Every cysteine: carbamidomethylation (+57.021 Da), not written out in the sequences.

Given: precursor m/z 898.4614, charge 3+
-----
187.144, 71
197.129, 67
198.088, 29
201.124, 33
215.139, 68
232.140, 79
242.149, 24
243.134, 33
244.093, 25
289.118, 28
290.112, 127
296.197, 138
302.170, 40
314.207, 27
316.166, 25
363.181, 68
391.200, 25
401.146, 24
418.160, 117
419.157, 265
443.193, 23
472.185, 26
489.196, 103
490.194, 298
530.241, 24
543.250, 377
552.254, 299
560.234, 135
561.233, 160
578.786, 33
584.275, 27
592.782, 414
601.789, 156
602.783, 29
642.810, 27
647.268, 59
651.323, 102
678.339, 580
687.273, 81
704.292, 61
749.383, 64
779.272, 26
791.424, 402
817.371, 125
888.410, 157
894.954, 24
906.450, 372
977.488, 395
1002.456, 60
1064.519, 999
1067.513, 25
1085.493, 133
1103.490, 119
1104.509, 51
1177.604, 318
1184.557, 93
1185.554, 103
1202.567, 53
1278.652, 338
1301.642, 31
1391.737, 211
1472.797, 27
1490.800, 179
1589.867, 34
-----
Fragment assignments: {"y2+": 232.140, "y3+": 363.181, "y6+": 678.339, "y7+": 791.424, "y8+": 906.450, "y9+": 977.488, "y10+": 1064.519, "y11+": 1177.604, "y12+": 1278.652, "y13+": 1391.737, "y14+": 1490.800, "y15+": 1589.867, "b2+": 290.112, "b3+": 419.157, "b4+": 490.194, "b5+": 561.233, "y14-H2O+": 1472.797, "b3-H2O+": 401.146, "b4-H2O+": 472.185, "b7-H2O+": 687.273, "b12-H2O+": 1185.554, "int(LT-CO)": 187.144, "int(LT-H2O)": 197.129, "int(TV)": 201.124, "int(LT)": 215.139, "int(GLA)": 242.149, "int(NE)": 244.093, "int(VLT-H2O)": 296.197, "int(TIS)": 302.170, "int(VLT)": 314.207, "int(PFA)": 316.166}
Best candidate: [+27.9949]-FNEAASGLANTVVLTISADLPFAMGR (probable)
Formula: C119H189N31O38S
Calculated monoisotopic mass: 2692.3531 Da
Precursor error: +3.5 ppm
Explained intensity: 65%
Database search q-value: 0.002

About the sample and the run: This one is from Cupriavidus necator H16. Sample conditions: strain: H16 (DSM 428); genome: GCA_000009285.2; material: whole cells; setting: chemostat steady state; medium: minimal medium, ammonium limitation (fructose carbon source); dilution rate: 0.20 per hour. Proteins were cut into peptides with trypsin. Setup: Q Exactive HF, HCD.